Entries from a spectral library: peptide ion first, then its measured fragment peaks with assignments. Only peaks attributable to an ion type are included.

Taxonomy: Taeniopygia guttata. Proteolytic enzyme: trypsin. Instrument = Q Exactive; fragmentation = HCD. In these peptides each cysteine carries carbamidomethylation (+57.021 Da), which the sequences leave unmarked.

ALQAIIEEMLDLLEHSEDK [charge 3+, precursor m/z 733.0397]
> 157.133 | 10000 a2
> 313.187 | 5713 b3
> 185.128 | 4617 b2
> 1085.509 | 3955 y9
> 384.224 | 2991 b4
> 615.272 | 2820 y5
> 1198.592 | 2798 y10
> 243.133 | 2458 internal-IE
> 200.103 | 2402 internal-QA
> 857.396 | 2207 y7
> 744.317 | 2037 y6
> 1587.721 | 2037 y13
> 215.139 | 2020 internal-IE-CO
> 970.480 | 1953 y8
> 199.180 | 1796 internal-II-CO
> 1458.683 | 1718 y12
> 262.140 | 1696 y2
> 1329.638 | 1597 y11
> 478.212 | 1497 y4
> 372.175 | 1443 internal-IEE
> 227.176 | 1344 internal-II
> 242.150 | 1296 internal-LQ
> 259.092 | 1199 internal-EE
> 172.108 | 1121 internal-QA-CO
> 296.161 | 1118 b3-NH3
> 390.133 | 876 internal-EEM
> 497.304 | 792 b5
> 726.301 | 717 y6-H2O
> 295.176 | 677 b3-H2O
> 1700.791 | 625 y14
> 298.211 | 623 internal-AII
> 1440.659 | 600 y12-H2O
> 503.214 | 518 internal-IEEM
> 851.404 | 482 y14^2 M+1
> 1067.496 | 478 y9-H2O
> 372.125 | 386 internal-EEM-H2O
> 485.262 | 290 internal-IIEE
> 1569.691 | 288 y13-H2O
> 850.899 | 287 y14^2
Estimated probability: 0.99

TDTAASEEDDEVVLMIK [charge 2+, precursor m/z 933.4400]
> 129.102 | 10000 y1-H2O
> 147.113 | 9583 y1
> 1406.671 | 8099 y12
> 300.118 | 5904 b3-H2O
> 371.155 | 5506 b4-H2O
> 217.081 | 5379 b2
> 1477.695 | 2800 y13
> 130.086 | 2430 y1-NH3
> 260.196 | 2399 y2
> 1319.635 | 2355 y11
> 504.319 | 2189 y4
> 244.128 | 1951 internal-TAA
> 391.236 | 1873 y3
> 359.153 | 1665 internal-DTAA
> 361.169 | 1646 a4
> 318.128 | 1551 b3
> 389.164 | 1379 b4
Estimated probability: 0.99

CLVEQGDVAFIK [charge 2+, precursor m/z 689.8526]
> 246.127 | 10000 a2
> 120.081 | 7036 imm. F
> 129.102 | 5586 y1-H2O
> 274.121 | 5190 b2
> 147.113 | 3726 y1
> 130.086 | 2593 y1-NH3
> 373.190 | 2251 b3
> 101.071 | 2073 imm. Q
> 1105.591 | 1781 y10
> 1006.520 | 1764 y9
> 133.043 | 1602 a1
> 749.417 | 1221 y7
> 102.055 | 1169 imm. E
> 260.197 | 1031 y2
> 478.303 | 824 y4
> 577.377 | 818 y5
> 407.261 | 782 y3
> 877.464 | 726 y8
Estimated probability: 0.99